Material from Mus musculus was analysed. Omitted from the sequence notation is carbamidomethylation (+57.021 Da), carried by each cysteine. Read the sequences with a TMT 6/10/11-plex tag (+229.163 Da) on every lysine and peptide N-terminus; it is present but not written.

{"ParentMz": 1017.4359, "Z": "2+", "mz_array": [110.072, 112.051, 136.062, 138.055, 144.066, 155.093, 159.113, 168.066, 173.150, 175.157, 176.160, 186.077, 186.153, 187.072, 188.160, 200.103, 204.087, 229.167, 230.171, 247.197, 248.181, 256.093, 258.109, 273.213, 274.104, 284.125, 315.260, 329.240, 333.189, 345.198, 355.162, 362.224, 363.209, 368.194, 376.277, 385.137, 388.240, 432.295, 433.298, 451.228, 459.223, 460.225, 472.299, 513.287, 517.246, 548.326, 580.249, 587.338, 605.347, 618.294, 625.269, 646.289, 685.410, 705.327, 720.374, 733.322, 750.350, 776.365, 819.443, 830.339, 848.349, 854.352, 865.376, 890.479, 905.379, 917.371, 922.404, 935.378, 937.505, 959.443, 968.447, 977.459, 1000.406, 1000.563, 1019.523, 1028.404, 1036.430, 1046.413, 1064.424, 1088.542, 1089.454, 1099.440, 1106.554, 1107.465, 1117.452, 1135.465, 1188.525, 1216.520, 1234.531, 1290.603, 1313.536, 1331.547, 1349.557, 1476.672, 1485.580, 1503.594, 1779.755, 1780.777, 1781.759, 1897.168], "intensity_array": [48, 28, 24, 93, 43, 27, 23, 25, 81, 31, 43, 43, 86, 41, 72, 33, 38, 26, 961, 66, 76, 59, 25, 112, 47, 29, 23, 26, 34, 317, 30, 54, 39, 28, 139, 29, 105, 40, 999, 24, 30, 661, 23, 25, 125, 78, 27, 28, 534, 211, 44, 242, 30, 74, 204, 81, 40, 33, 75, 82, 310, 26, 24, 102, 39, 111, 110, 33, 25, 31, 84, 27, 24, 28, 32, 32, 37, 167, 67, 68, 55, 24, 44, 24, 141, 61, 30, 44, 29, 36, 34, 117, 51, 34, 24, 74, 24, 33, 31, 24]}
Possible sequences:
1) DDGQ[+0.9840]SDS[+79.9663]Q[+0.9840]AVDGDGK, probability 98%
Mods: deamidation on Q4, phosphorylation on S7 and deamidation on Q8; Elemental formula: C72[13C]8H127N18[15N]2O39P; Calculated mass: 2032.8516 Da; Precursor error: +2.8 ppm; Matched intensity: 70%; Backbone bonds with an ion: 14 of 14; Protein match: Chromogranin-A (Chga, P26339); Neutral mass: 2032.857 Da; Residues whose order the peaks leave open: none
Marked peaks: {"187.07": "internal GQ[+0.9840]", "230.17": "intact tag", "256.09": "internal GQ[+0.9840]S-H2O", "274.10": "internal GQ[+0.9840]S", "345.20": "b1+", "376.28": "y1+", "433.30": "y2+", "460.23": "b2+", "517.25": "b3+", "548.33": "y3+", "587.34": "y4-H2O+", "605.35": "y4+", "618.29": "a4+", "646.29": "b4+", "705.33": "a5+", "720.37": "y5+", "733.32": "b5+", "819.44": "y6+", "830.34": "b6-H2O+", "848.35": "b6+", "890.48": "y7+", "917.37": "b7-H3PO4+", "968.45": "prec-H3PO4++", "1019.52": "y8+", "1046.41": "b8-H3PO4+", "1088.54": "y9-H3PO4+", "1117.45": "b9-H3PO4+", "1216.52": "b10-H3PO4+", "1290.60": "y11-H3PO4+", "1331.55": "b11-H3PO4+", "1476.67": "y13-H3PO4+", "1503.59": "b13-H3PO4+"}